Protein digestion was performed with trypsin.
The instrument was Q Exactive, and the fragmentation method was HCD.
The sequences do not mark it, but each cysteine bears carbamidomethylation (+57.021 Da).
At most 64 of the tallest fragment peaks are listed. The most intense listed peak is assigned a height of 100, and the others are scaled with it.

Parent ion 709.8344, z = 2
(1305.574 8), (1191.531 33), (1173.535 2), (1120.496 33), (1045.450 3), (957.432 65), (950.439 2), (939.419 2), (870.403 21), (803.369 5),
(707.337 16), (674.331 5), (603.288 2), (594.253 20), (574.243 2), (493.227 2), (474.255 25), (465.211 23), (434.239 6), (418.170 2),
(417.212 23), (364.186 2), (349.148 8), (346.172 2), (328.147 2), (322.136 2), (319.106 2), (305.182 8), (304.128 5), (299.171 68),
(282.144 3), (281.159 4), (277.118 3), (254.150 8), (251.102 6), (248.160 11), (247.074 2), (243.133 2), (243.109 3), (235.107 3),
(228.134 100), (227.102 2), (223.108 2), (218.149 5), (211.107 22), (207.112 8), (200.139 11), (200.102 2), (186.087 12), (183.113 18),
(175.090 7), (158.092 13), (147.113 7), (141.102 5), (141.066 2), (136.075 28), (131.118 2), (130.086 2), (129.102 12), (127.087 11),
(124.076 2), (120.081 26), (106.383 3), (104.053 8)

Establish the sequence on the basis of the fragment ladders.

Precursor neutral mass is 1417.654 Da (m/z 709.8344, charge state 2+).

Start at 19.018 (water plus a proton) and follow the y series from the C-terminus:
y1 147.113: +128.095 = K
y2 218.149: +71.036 = A
y3 305.182: +87.033 = S
y4 465.211: +160.029 = C(+57.02)
y5 594.253: +129.042 = E
y6 707.337: +113.084 = L/I
y7 870.403: +163.066 = Y
y8 957.432: +87.029 = S
y9 1120.496: +163.064 = Y
y10 1191.531: +71.035 = A
y11 1305.574: +114.043 = N
End of the y ladder to MH+: 113.09 = L/I

With a proton (1.007) as the starting point, the b ladder from the N-terminus reads:
b2 228.134: +227.127 = possibly A + R, or L/I + N, or Q + V (order not shown)
b3 299.171: +71.037 = A

The peptide INAYSYLECSAK is the match, with a theoretical mass of 1417.655 Da. Note that the steps do not separate L from I.

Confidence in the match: 99%
What each peak is: 129.10 [y1-H2O] | 130.09 [y1-NH3] | 136.08 [imm(Y)] | 147.11 [y1] | 158.09 [int(NA-CO)] | 186.09 [int(NA)] | 200.14 [a2] | 207.11 [int(AY-CO)] | 211.11 [b2-NH3] | 218.15 [y2] | 223.11 [int(YS-CO)] | 228.13 [b2] | 235.11 [int(AY)] | 243.13 [int(LE)] | 251.10 [int(YS)] | 281.16 [b3-H2O] | 282.14 [b3-NH3] | 299.17 [b3] | 305.18 [y3] | 319.11 [int(CSA)] | 346.17 [int(SYL-H2O)] | 349.15 [int(NAY)] | 364.19 [int(SYL)] | 465.21 [y4] | 493.23 [int(SYLE)] | 594.25 [y5] | 707.34 [y6] | 870.40 [y7] | 939.42 [y8-H2O] | 957.43 [y8] | 1120.50 [y9] | 1191.53 [y10] | 1305.57 [y11]